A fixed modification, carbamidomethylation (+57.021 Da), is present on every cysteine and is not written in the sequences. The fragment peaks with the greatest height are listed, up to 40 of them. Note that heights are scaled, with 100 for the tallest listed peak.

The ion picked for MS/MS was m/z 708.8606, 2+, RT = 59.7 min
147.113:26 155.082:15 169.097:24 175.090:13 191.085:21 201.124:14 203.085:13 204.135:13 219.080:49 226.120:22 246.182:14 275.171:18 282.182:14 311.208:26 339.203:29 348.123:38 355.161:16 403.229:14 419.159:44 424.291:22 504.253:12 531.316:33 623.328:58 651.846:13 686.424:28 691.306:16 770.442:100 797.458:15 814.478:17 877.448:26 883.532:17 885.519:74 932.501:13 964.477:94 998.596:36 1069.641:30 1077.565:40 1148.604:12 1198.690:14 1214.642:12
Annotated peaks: 770.442 y(8) | 419.159 b(4) | 348.123 internal MDT | 531.316 y(5) | 147.113 y(1) | 883.532 y(9) | 282.182 internal LPA | 175.090 a(2) | 203.085 b(2) | 1214.642 y(12)
Best match: AMDTDLPAAPSLSK, fairly confident
Elemental formula: C60H101N15O22S
Error: +7.1 ppm
Bond coverage: 6 of 13
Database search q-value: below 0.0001
Observed mass: 1415.707 Da
Residues the ladder does not order: A1-M2, D3-T4, P7-A9, P10-S13

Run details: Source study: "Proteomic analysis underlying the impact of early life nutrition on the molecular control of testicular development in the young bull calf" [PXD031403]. This sample is of Bos taurus origin. Testis tissue homogenized, digested with PreOmics iST kit; label-free DDA on Q Exactive HF-X with M-Class UPLC, C18 column, 85 min gradient. Experimental condition: material: testes parenchyma. Protease: trypsin. The fragments were produced by HCD.